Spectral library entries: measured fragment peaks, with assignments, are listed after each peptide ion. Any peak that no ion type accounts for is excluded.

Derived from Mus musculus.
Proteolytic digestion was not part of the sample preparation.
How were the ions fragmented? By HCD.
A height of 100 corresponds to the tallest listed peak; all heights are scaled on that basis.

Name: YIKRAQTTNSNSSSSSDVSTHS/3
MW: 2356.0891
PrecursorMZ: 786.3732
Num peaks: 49
110.072 75 immonium H
136.076 45 immonium Y
175.072 7 int SS
202.083 17 int NS
225.099 19 y2-H2O
243.110 70 y2
249.161 71 a2
277.155 16 b2
344.158 21 y3
431.190 42 y4
481.776 9 b8++
530.259 26 y5
538.798 26 b9++
582.314 22 b10++
630.330 14 b11-H2O++
639.335 43 b11++
645.286 14 y6
673.846 15 b12-H2O++
674.339 13 b12-NH3++
682.851 42 b12++
717.362 15 b13-H2O++
726.367 15 b13++
732.318 33 y7
760.448 20 b6
760.879 13 b14-H2O++
769.884 14 b14++
780.368 39 parent-H2O+++
780.700 100 parent-NH3+++
801.340 9 y8-H2O
819.350 52 y8
861.496 8 b7
888.371 11 y9-H2O
906.382 68 y9
914.429 21 b17++
962.544 9 b8
963.963 10 b18++
975.404 11 y10-H2O
993.414 56 y10
1032.474 8 y20-NH3++
1040.983 17 y20++
1048.999 12 b20-H2O++
1058.004 9 b20++
1062.437 8 y11-H2O
1076.587 19 b9
1080.447 56 y11
1194.491 18 y12
1277.663 8 b11
1281.523 17 y13
1395.568 9 y14
Probability correct: 0.99

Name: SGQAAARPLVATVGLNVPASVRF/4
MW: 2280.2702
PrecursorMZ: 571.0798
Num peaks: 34
101.072 13 immonium Q
120.081 10 immonium F
141.103 8 int PA-CO
143.118 9 int VA-CO
145.061 8 b2
169.098 7 int PA
171.113 6 int VA
173.129 5 int TV-CO
201.124 5 int TV
228.135 7 int LN
258.146 4 int TVG
273.120 12 b3
285.157 7 int GLN
338.694 45 y6++
344.158 6 b4
384.225 4 int VGLN
415.195 4 b5
476.274 4 b10++
508.290 12 y4
511.793 8 b11++
553.312 11 b12-H2O++
562.316 10 b12++
579.327 16 y5
602.846 6 b13-H2O++
631.356 4 b14-H2O++
640.362 12 b14++
642.334 4 b7
659.353 3 y6-NH3
676.380 100 y6
889.491 4 y8
951.539 5 b10
1022.578 5 b11
1123.625 5 b12
1279.717 5 b14
Probability correct: 0.99

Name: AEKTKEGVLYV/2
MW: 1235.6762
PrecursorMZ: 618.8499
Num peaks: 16
102.056 21 immonium E
118.087 11 y1
136.076 100 immonium Y
173.093 42 a2
201.088 32 b2
281.150 71 y2
286.141 7 int EGV
301.188 8 a3
329.183 10 b3
478.775 11 b9++
518.807 16 y9++
560.310 18 b10++
843.459 17 b8
908.509 12 y8
956.544 44 b9
1036.608 9 y9
Probability correct: 0.99

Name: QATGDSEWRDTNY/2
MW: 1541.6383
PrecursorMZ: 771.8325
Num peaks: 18
101.072 39 a1
102.056 37 immonium E
136.076 94 immonium Y
159.092 19 immonium W
172.109 42 a2
182.082 30 y1
182.093 23 b2-H2O
183.077 19 b2-NH3
200.104 52 b2
274.104 28 int TGD
284.125 21 b3-NH3
296.125 18 y2
455.190 17 b5-H2O
762.823 100 parent-H2O++
854.382 33 y6
1070.457 38 y8
1242.506 23 y10
1343.555 49 y11
Probability correct: 0.99